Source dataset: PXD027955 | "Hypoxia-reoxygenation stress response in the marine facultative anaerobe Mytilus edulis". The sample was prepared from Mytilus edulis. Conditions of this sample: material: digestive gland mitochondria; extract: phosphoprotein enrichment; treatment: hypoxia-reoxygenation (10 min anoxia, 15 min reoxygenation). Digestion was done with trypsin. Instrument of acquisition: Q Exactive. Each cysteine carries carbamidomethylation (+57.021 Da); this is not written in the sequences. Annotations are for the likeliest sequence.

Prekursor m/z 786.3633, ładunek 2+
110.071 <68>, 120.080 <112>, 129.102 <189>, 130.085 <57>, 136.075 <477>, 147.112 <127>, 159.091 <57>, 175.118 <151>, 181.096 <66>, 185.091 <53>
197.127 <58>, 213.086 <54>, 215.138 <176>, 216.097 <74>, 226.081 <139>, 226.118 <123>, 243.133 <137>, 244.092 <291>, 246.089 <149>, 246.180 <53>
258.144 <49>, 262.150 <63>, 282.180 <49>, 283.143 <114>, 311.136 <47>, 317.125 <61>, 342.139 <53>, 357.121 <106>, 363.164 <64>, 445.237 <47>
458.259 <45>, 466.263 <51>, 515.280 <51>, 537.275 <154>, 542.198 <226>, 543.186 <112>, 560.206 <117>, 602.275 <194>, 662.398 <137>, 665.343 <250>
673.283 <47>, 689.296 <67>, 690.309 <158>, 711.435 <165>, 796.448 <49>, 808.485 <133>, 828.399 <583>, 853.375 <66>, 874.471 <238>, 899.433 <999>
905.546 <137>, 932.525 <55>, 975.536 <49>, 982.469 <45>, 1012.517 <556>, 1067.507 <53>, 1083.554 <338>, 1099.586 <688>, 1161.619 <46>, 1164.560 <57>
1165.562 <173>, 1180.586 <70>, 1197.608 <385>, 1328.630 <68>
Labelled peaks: 175.118: y1, 262.150: y2, 537.275: y4, 828.399: y6, 899.433: y7, 1012.517: y8, 1083.554: y9, 1328.630: y11, 244.092: b2, 560.206: b5, 226.081: b2-H2O, 357.121: b3-H2O, 542.198: b5-H2O, 543.186: b5-NH3, 216.097: a2, 246.089: internal NM, 317.125: internal MNA, 363.164: internal AYQ, 120.080: imm F, 136.075: imm Y
Top hit: ENMNALAYQFQSR
How sure: 0.99
Mods: none
Intensity explained: 49%
Bond coverage: 8 of 12
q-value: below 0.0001
Protein's organism: Mytilus edulis
Precursor neutral mass: 1570.712 Da